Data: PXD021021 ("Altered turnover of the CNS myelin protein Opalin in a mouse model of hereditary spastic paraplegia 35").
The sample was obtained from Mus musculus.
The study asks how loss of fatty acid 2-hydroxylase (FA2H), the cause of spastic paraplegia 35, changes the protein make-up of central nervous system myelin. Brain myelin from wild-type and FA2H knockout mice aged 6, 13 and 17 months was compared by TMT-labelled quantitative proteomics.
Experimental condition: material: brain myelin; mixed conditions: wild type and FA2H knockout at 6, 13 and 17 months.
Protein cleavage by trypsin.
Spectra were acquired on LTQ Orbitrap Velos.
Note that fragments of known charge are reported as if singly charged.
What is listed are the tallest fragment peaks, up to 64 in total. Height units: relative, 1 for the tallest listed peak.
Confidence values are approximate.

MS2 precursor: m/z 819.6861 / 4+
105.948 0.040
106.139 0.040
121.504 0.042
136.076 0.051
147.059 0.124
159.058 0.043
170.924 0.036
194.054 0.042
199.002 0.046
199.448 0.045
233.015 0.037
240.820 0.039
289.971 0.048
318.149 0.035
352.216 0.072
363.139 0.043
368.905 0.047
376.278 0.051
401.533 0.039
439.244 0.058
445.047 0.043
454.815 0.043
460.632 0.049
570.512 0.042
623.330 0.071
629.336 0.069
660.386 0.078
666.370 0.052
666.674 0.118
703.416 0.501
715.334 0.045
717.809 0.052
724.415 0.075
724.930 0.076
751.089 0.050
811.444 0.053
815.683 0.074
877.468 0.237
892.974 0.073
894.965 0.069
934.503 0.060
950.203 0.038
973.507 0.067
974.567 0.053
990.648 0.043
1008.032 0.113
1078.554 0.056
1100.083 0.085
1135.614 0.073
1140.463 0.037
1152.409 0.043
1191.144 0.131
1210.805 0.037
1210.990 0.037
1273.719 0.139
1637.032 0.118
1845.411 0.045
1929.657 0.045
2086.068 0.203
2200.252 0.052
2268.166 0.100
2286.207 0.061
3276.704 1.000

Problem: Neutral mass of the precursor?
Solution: M = (m/z − 1.00728) × 4 = 3274.715 Da.

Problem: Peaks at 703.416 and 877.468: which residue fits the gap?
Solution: The gap amounts to 174.052; the matching residue is cysteine (C) with propionamide at residue mass 174.046.

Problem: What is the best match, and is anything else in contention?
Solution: (tmt)-AGK(tmt)YEQAIQC(pam)YTEAISLC(pam)PTEK(tmt) [confident]

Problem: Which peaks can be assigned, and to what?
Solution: 703.416 = y4 | 877.468 = y5 | 2086.068 = b14 | 1191.144 = b17-H2O(2+) | 1008.032 = b13(2+) | 2268.166 = b16-H2O | 1100.083 = b15(2+) | 660.386 = b8(2+) | 724.415 = b9(2+) | 892.974 = b11(2+) | 352.216 = y4(2+) | 973.507 = y20(3+) | 2286.207 = b16 | 934.503 = b12-H2O(2+) | 439.244 = y5(2+) | 811.444 = b10(2+) | 136.076 = Imm-Y | 376.278 = y1

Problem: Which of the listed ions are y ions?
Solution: y1, y4, y5 and y20.